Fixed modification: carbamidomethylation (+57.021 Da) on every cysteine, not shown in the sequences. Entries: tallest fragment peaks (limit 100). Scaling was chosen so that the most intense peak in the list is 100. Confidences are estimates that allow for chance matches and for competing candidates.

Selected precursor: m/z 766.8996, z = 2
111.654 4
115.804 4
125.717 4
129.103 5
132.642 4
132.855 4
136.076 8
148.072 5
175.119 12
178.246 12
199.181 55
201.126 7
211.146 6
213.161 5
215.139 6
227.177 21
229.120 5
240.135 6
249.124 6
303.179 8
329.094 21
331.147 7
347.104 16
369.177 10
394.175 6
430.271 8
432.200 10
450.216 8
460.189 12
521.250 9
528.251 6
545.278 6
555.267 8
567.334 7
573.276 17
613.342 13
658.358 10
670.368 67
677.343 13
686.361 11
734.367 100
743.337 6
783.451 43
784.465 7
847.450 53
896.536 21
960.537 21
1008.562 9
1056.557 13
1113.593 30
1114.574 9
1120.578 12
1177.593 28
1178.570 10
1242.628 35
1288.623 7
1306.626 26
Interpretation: LIEGCLIGGVAM[Oxidation]GAR
How sure: 99%
Also possible: nothing close
Formula: C64H113N19O20S2
Mass error: -0.3 ppm
Explained intensity: 77%
Bond coverage: 11 of 14
Protein: NADH dehydrogenase [ubiquinone] flavoprotein 1, mitochondrial (nuo-1, Q17880)
Precursor neutral mass: 1531.785 Da
Order not shown by the fragments: G9-V10, G13-A14
Peaks accounted for: 175.119: y1, 199.181: a2, 227.177: b2, 303.179: y3, 329.094: EGC-H2O internal, 331.147: GCL internal, 347.104: EGC internal, 450.216: y4, 460.189: IEGC internal, 521.250: y5, 545.278: a5, 555.267: b5-H2O, 573.276: b5, 613.342: y7-CH4SO, 670.368: y8-CH4SO, 677.343: y7, 686.361: b6, 734.367: y8, 783.451: y9-CH4SO, 847.450: y9, 896.536: y10-CH4SO, 960.537: y10, 1113.593: y12-CH4SO, 1120.578: y11, 1177.593: y12, 1242.628: y13-CH4SO, 1288.623: y13-H2O, 1306.626: y13

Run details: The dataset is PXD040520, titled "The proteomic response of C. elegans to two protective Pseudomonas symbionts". The biological material was derived from Caenorhabditis elegans. Conditions of this sample: material: whole body; genotype: wild type; treatment: Pseudomonas lurida MYb11; time: 12 h post L4 (young adult); medium: peptone-free medium plates. Digested with trypsin. Fragmentation by HCD; spectra measured on Orbitrap Fusion Lumos.